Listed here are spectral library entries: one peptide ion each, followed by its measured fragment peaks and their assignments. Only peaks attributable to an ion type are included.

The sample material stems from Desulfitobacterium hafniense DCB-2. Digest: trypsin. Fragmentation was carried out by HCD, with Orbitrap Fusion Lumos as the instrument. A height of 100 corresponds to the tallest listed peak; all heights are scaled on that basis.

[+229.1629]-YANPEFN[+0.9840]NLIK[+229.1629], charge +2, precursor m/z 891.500
[120.081,3] (F immonium)
[186.088,2] (int. AN)
[199.108,4] (int. PE-CO)
[200.140,2] (int. NL-CO)
[227.103,11] (int. PE)
[228.135,3] (int. NL)
[230.078,4] (int. N[+0.9840]N)
[230.171,100] (whole tag)
[343.162,4] (int. N[+0.9840]NL)
[365.240,17] (a1)
[374.172,4] (int. PEF)
[376.277,41] (y1)
[377.147,3] (int. FN[+0.9840]N)
[393.235,38] (b1)
[436.277,11] (a2)
[464.272,33] (b2)
[489.200,3] (int. PEFN[+0.9840])
[489.362,15] (y2)
[550.321,15] (a3)
[578.316,41] (b3)
[602.446,9] (y3)
[716.490,31] (y4)
[776.416,5] (a5)
[804.411,12] (b5)
[814.486,3] (y5-NH3)
[831.517,12] (y5)
[923.481,3] (a6)
[951.477,3] (b6)
[978.585,5] (y6)
[979.587,6] (y6 13C)
[1066.505,6] (b7)
[1180.551,3] (b8)
[1204.677,7] (y8)
Match confidence: very high, 99%

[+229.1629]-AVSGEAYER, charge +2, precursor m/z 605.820
[102.055,10] (E immonium)
[136.076,64] (Y immonium)
[158.093,14] (y1-NH3)
[175.120,87] (y1)
[230.171,100] (whole tag)
[273.214,26] (a1)
[274.104,12] (int. SGE)
[287.136,22] (y2-NH3)
[301.209,47] (b1)
[345.141,12] (int. SGEA)
[400.278,23] (b2)
[450.200,21] (y3-NH3)
[487.312,11] (b3)
[538.264,47] (y4)
[544.331,16] (b4)
[645.379,25] (a5)
[673.374,79] (b5)
[744.412,71] (b6)
[811.361,24] (y7)
[907.477,26] (b7)
[910.429,21] (y8)
Match confidence: very high, 99%

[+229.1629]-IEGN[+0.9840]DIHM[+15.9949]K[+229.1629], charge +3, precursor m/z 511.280
[110.072,42] (H immonium)
[223.156,3] (int. IH-CO)
[230.171,21] (whole tag)
[251.151,7] (int. IH)
[298.691,31] (y3-CH4SO 2+)
[315.261,6] (a1)
[330.690,11] (y3 2+)
[343.256,9] (b1)
[355.233,4] (y4-CH4SO 2+)
[376.277,27] (y1)
[387.232,2] (y4 2+)
[444.304,1] (a2)
[459.315,66] (y2-CH4SO)
[472.299,8] (b2)
[489.947,5] (precursor-CH4SO 3+)
[505.263,3] (b7 2+)
[505.765,3] (b7 2+ 13C)
[523.313,11] (y2)
[529.321,3] (b3)
[596.374,12] (y3-CH4SO)
[644.348,15] (b4)
[660.373,2] (y3)
[731.380,2] (a5)
[741.364,1] (b5-H2O)
[759.375,100] (b5)
[844.465,5] (a6)
[872.460,23] (b6)
Match confidence: very high, 99%